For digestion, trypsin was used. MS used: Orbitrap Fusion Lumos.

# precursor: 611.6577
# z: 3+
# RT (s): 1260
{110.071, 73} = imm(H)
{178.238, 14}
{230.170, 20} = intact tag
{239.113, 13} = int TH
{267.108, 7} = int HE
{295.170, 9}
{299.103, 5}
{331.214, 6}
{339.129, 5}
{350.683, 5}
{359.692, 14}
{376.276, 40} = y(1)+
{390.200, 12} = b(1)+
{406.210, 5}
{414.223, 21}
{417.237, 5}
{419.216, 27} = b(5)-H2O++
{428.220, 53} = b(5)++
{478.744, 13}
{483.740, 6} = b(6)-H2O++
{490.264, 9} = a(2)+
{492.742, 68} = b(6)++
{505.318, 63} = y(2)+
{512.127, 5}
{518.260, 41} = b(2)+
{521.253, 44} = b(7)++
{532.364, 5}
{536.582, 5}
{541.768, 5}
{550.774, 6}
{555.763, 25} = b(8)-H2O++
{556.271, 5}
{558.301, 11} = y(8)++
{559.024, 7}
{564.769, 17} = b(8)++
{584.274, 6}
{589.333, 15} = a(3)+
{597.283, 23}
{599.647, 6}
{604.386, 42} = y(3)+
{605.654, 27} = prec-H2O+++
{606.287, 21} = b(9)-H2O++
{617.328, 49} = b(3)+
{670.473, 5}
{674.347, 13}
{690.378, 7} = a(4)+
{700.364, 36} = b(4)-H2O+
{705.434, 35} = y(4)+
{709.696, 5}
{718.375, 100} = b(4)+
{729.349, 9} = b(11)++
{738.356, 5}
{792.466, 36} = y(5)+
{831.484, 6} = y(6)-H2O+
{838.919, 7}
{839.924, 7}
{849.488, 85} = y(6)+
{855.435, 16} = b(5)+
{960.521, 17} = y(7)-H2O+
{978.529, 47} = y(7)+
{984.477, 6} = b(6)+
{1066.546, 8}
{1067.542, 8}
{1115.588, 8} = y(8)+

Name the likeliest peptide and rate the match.
[TMT6plex]-C[Carbamidomethyl]QVTHEGSTVEK[TMT6plex]
Match confidence: 0.99

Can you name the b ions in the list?
b1, b2, b3, b4, b5, b6, b7, b8 and b11.